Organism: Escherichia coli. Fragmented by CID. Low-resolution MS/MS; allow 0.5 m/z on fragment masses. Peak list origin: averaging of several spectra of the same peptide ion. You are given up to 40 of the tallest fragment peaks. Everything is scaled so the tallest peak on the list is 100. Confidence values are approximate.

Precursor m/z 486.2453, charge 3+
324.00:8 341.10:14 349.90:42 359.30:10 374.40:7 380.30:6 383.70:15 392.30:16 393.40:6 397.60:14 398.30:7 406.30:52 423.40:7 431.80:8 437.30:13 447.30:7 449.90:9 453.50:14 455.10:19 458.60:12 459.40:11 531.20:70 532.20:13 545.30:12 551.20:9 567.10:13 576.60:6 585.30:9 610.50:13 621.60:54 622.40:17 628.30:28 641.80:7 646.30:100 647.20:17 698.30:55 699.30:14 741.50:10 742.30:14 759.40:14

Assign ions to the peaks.
349.90 = b6++, 359.30 = y3, 380.30 = y7++, 406.30 = b7++, 437.30 = b4, 531.20 = y5, 532.20 = y5 13C, 551.20 = b5, 585.30 = b11++, 628.30 = y6-H2O, 641.80 = b12++, 646.30 = y6, 647.20 = y6 13C, 698.30 = b6, 699.30 = b6 13C, 759.40 = y7

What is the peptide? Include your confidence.
SHVINM[Oxidation]LDGDALR, probability 0.99